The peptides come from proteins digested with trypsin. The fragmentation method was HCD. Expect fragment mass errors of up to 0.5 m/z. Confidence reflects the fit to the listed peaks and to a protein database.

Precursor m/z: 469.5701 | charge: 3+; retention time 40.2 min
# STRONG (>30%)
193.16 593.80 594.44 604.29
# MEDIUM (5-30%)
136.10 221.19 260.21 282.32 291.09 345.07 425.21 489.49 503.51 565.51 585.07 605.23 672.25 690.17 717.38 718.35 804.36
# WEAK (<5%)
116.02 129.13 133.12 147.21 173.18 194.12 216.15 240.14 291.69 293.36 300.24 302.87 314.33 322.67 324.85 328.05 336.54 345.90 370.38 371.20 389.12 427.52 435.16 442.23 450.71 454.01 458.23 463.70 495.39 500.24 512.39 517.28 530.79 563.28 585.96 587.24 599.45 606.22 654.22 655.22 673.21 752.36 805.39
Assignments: 260.21 y2; 389.12 y3; 517.28 y4; 604.29 y5; 717.38 y6; 804.36 y7; 690.17 b6; 371.20 y3-H2O; 587.24 y5-NH3; 240.14 b2-H2O; 425.21 b4-H2O; 672.25 b6-H2O; 565.51 b10-H2O++; 605.23 y5 M+1; 718.35 y6 M+1; 805.39 y7 M+1
Suggested sequence: EKGQC(cam)SISQELK
Est. probability: 99%
PTMs: carbamidomethylation on C5; Molecular formula: C57H99N17O22S; Theoretical neutral mass: 1405.6871 Da; Precursor mass error: +1.0 ppm; Intensity explained: 29%; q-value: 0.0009; Precursor neutral mass: 1405.688 Da